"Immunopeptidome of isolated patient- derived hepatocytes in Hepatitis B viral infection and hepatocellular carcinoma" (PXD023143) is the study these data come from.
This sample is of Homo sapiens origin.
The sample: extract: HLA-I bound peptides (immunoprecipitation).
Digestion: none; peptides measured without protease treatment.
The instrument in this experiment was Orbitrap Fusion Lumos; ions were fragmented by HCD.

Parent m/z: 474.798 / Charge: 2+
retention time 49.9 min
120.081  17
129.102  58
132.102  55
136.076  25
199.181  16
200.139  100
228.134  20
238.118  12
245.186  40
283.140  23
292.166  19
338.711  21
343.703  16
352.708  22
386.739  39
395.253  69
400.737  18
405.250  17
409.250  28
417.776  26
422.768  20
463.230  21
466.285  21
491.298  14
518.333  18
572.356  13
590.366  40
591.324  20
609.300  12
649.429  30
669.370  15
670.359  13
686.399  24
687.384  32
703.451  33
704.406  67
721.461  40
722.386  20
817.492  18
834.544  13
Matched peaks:
- y1+ +L, 132.102
- y2+ +I, 245.186
- y5+ +YKI, 649.429
- y7+ +GK, 834.544
- y7++, 417.776
- b4+, 463.230
- b5+ +K, 591.324
- b6+ +I, 704.406
- b6++, 352.708
- b7+ +I, 817.492
- b7++, 409.250
- b3-NH3+, 283.140
- b6-H2O+, 686.399
- b6-NH3+, 687.384
- b6-H2O++, 343.703
- b7-NH3++, 400.737
- p-NH3++, 466.285
- int KY, 292.166
- int YKI, 405.250
- int YKII, 518.333
- imm. Y, 136.076
Putative peptide: NGKYKIIL (prob. 99%)
Molecular formula: C45H77N11O11
Calculated monoisotopic mass: 947.5804 Da
Share of listed intensity explained: 49%
Backbone bonds with an ion: 6 of 7
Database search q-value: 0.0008
Protein: N-formyl peptide receptor 3 (FPR3, P25089)
Species: Homo sapiens
Stretches of unproven order: G2-K3